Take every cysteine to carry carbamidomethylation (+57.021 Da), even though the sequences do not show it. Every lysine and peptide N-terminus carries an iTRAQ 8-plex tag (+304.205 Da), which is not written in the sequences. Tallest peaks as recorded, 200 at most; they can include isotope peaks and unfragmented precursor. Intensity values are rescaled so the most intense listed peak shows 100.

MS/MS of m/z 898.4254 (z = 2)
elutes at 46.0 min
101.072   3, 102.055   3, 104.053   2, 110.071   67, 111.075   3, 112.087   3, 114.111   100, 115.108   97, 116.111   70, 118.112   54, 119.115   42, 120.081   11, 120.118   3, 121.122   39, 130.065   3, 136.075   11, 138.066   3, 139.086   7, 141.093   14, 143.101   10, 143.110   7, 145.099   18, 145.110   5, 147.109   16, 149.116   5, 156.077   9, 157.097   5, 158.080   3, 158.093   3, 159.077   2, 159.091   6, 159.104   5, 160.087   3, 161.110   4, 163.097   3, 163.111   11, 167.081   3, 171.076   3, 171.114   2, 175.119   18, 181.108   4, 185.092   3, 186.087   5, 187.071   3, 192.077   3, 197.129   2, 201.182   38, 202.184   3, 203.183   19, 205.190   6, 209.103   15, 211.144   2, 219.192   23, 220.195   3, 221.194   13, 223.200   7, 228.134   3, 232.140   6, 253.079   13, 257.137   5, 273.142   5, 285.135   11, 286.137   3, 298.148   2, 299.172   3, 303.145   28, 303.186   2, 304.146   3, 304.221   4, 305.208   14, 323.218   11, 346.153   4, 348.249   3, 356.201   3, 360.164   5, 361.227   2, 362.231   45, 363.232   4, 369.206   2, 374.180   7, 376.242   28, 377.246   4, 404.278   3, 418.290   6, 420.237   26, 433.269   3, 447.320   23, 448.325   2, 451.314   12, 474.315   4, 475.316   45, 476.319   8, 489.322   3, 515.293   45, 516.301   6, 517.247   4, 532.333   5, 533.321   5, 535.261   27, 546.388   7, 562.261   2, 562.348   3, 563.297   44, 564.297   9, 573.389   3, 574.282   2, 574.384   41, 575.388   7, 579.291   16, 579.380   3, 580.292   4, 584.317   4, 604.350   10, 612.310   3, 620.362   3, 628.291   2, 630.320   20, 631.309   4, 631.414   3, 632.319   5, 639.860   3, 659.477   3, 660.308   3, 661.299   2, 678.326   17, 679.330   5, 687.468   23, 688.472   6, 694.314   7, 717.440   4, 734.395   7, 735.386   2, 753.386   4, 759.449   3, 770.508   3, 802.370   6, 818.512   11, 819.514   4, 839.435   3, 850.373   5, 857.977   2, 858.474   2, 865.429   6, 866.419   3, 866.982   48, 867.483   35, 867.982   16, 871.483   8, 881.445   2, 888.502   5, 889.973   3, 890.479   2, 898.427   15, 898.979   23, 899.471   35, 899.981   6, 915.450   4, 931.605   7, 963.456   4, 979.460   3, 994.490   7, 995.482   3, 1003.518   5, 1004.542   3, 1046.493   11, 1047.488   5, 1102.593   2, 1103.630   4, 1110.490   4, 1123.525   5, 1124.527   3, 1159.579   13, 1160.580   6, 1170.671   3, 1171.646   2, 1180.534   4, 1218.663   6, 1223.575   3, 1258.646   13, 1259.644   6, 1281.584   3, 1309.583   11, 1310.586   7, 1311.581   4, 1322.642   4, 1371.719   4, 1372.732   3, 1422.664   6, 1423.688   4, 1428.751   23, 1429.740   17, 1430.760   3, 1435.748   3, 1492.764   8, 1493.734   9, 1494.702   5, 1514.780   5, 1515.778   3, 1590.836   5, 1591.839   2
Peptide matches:
  DLSNMEEGEIAHF (very likely, 95%)
Calculated monoisotopic mass: 1794.8401 Da
Explained intensity: 31%
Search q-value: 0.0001
Fragment matches:
m/z 114.111: reporter
m/z 115.108: reporter
m/z 116.111: reporter
m/z 110.071: Imm-H
m/z 118.112: reporter
m/z 119.115: reporter
m/z 121.122: reporter
m/z 303.145: y2
m/z 420.237: b1
m/z 898.427: prec++
m/z 285.135: y2-H2O
m/z 1309.583: b9
m/z 374.180: y3
m/z 734.395: b4
m/z 1310.586: b9 M+1
m/z 994.490: b6
m/z 865.429: b5
m/z 1422.664: b10
m/z 802.370: y7
m/z 533.321: b2
m/z 1123.525: b7
m/z 1180.534: b8
m/z 1311.581: b9 M+2
m/z 304.146: y2 M+1
m/z 102.055: Imm-E
m/z 1124.527: b7 M+1
m/z 286.137: y2-H2O M+1
m/z 111.075: Imm-H M+1
m/z 120.118: reporter
m/z 1281.584: a9
m/z 104.053: Imm-M

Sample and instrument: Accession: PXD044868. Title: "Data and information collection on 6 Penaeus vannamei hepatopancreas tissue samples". The sample was sourced from Penaeus vannamei. Experimental condition: material: hepatopancreas; treatment: white spot syndrome virus infection; time: 12 h post infection. Cleavage enzyme: trypsin. MS instrument: Q Exactive HF.